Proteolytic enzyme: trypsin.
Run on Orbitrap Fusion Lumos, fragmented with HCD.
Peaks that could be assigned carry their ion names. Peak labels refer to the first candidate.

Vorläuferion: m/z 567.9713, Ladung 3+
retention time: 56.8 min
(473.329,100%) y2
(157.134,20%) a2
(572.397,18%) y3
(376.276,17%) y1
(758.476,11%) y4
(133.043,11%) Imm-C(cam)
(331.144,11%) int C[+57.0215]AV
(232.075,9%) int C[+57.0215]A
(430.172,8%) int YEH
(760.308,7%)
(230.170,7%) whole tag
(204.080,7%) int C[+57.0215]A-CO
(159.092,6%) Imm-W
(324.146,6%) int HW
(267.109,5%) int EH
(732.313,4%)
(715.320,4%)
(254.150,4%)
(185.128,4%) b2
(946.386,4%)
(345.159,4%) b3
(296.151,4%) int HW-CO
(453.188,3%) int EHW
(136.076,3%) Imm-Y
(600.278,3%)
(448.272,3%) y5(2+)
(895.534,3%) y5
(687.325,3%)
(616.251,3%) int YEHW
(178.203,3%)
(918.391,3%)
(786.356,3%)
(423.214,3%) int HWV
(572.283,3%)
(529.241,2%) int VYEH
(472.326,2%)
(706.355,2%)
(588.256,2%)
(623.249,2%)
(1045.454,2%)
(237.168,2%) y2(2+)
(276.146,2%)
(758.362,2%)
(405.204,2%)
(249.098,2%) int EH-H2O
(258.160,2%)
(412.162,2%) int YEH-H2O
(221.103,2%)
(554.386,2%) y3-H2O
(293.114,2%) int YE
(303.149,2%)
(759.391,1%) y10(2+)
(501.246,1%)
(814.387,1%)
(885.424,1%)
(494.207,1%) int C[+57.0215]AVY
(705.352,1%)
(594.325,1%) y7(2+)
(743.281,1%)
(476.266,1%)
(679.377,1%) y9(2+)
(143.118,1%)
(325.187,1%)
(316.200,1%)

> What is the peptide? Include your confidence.
- ALC[+57.0215]AVYEHWVPK[+229.1629]	99%